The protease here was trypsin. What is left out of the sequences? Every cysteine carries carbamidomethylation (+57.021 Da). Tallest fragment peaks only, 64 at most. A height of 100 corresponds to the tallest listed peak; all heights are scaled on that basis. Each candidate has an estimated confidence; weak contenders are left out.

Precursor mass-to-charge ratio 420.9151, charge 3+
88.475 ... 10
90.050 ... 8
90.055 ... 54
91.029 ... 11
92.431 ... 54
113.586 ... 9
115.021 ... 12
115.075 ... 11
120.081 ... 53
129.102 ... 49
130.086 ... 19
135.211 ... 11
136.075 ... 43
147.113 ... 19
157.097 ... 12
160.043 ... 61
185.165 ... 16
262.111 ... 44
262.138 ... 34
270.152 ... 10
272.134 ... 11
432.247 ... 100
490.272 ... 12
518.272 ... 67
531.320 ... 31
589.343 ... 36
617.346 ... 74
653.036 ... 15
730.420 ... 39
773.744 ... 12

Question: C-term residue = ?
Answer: The residue is lysine (K).

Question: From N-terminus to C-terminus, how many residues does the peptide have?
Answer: 11 residues long.

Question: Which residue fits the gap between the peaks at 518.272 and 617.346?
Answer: Subtraction gives 99.074, which matches the residue mass of valine (V) (99.068).

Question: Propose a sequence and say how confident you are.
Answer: DRVFVLVGLDK
Chance of being right: 0.99

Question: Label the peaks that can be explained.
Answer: [(120.08, "imm F"), (129.10, "y1-H2O"), (130.09, "y1-NH3"), (147.11, "y1"), (157.10, "internal-VG"), (262.14, "y2"), (272.13, "b2"), (432.25, "y4"), (518.27, "b4"), (531.32, "y5"), (589.34, "a5"), (617.35, "b5"), (730.42, "b6")]

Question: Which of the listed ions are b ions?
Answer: b2, b4, b5 and b6.

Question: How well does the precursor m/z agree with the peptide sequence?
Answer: The theoretical m/z is 420.9152, which gives an error of -0.2 ppm.

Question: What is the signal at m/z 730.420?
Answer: That's b6 at m/z 730.420, in other words the first 6 residues (DRVFVL), charge 1+.

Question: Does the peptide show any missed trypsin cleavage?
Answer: Yes: after R2 (1 in all).